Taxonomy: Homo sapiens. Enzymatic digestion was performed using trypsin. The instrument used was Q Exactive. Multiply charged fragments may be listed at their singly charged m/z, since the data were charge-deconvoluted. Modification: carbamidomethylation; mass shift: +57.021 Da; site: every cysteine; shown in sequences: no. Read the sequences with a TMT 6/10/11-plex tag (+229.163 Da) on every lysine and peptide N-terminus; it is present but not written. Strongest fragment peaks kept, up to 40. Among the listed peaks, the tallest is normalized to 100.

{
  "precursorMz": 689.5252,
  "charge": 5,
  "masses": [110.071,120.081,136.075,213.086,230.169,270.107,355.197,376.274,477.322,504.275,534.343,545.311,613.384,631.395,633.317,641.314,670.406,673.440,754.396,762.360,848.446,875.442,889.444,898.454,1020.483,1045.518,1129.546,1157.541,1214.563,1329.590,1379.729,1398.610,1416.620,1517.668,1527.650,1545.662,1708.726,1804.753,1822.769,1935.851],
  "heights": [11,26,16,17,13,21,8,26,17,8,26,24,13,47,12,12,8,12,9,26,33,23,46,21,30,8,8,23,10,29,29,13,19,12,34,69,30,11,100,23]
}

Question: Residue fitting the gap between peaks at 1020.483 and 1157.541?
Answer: Spacing 137.058 -> histidine (H), residue mass 137.059.

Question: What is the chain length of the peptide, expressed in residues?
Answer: Number of residues: 27.

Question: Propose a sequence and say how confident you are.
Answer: SLDQTDMHGDSEYNIMFGPDICGPGTK
Match confidence: secure

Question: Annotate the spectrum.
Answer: 1822.77 = b(14), 1545.66 = b(12), 631.40 = y(4), 889.44 = b(6), 1527.65 = b(12)-H2O, 848.45 = y(6), 1020.48 = b(7), 1708.73 = b(13), 1329.59 = b(10), 376.27 = y(1), 120.08 = imm F, 534.34 = y(3), 545.31 = b(3), 1935.85 = b(15), 1157.54 = b(8), 270.11 = internal GPD, 1416.62 = b(11), 477.32 = y(2), 213.09 = internal PD, 136.08 = imm Y, 613.38 = y(4)-H2O, 1398.61 = b(11)-H2O, 230.17 = intact tag, 1517.67 = a(12), 1804.75 = b(14)-H2O, 110.07 = imm H, 1214.56 = b(9), 1129.55 = a(8), 670.41 = y(5)-H2O

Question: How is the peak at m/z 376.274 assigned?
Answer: At m/z 376.274: y(1), corresponding to the last residue (K), charge 1+.

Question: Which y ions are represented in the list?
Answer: y1, y2, y3, y4 and y6.

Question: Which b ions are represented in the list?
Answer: b3, b6, b7, b8, b9, b10, b11, b12, b13, b14 and b15.

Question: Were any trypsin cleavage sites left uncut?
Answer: The peptide contains none.